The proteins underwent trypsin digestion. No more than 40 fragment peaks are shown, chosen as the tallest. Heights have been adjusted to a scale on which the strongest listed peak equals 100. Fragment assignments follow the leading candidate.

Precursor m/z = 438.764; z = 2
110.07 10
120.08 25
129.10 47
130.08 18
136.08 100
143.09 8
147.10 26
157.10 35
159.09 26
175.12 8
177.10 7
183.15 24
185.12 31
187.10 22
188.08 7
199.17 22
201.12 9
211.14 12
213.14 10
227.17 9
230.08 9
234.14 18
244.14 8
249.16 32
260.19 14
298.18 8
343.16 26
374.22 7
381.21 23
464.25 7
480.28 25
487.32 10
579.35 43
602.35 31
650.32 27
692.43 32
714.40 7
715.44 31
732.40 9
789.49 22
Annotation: 120.08 (imm(F)) | 129.10 (y1-H2O) | 157.10 (a2) | 234.14 (y2) | 298.18 (b3) | 381.21 (y3) | 480.28 (y4) | 579.35 (y5) | 692.43 (y6) | 789.49 (y7)
Interpretation: SPIVVFSK, 0.99
Backbone bonds with an ion: 6 of 7 | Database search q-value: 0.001 | Measured neutral mass: 875.513 Da | Residues the ladder does not order: S7-K8